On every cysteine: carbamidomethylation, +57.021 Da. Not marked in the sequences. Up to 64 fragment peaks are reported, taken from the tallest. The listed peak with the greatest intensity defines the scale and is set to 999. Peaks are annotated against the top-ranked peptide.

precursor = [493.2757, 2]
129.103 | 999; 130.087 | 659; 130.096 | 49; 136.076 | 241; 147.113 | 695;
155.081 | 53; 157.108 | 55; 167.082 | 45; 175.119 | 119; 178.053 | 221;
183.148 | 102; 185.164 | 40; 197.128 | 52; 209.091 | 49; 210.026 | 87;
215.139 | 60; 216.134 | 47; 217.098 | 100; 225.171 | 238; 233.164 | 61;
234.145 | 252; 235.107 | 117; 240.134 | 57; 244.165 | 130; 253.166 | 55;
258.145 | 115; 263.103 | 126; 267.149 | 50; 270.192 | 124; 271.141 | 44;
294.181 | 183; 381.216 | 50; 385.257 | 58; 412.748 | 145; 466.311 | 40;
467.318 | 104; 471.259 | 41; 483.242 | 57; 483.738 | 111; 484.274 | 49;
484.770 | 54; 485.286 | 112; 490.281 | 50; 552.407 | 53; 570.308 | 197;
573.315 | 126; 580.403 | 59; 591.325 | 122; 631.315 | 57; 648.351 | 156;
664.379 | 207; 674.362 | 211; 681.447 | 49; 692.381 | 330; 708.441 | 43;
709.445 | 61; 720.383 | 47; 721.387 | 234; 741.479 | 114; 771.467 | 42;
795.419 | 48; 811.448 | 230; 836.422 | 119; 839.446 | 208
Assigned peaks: y1 +K at 147.113, y2 +F at 294.181, b2 +RL at 270.192, b4 +YG at 490.281, b5 +T at 591.325, b6 +T at 692.381, b7 +F at 839.446, y1-H2O at 129.103, y1-NH3 at 130.087, y7-H2O at 811.448, b2-NH3 at 253.166, b5-H2O at 573.315, b6-H2O at 674.362, a6 at 664.379, parent-H2O 2+ at 484.274, parent-NH3 2+ at 484.770, imm(Y) at 136.076
Interpretation: RLYGTTFK [0.98]
Mods: none | Monoisotopic mass: 984.5393 Da | Error: -2.5 ppm | Matched intensity: 52% | Cleavages seen: 5 of 7 | Protein match: Large ribosomal subunit protein eL31 (rpl31, Q54XB5) | Taxon: Dictyostelium discoideum | Order not shown by the fragments: R1-L2, Y3-G4

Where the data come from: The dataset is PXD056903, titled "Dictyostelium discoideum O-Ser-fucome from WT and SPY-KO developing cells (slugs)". The sample comes from Dictyostelium discoideum. Recorded for this sample: strain: AX3; genotype: wild type; treatment: immunoprecipitation with anti-O-Ser-fucose antibody; extract: anti-FOS immunoprecipitate. Cleaved with trypsin. For these measurements the instrument was Q Exactive Plus and fragmentation was done by HCD.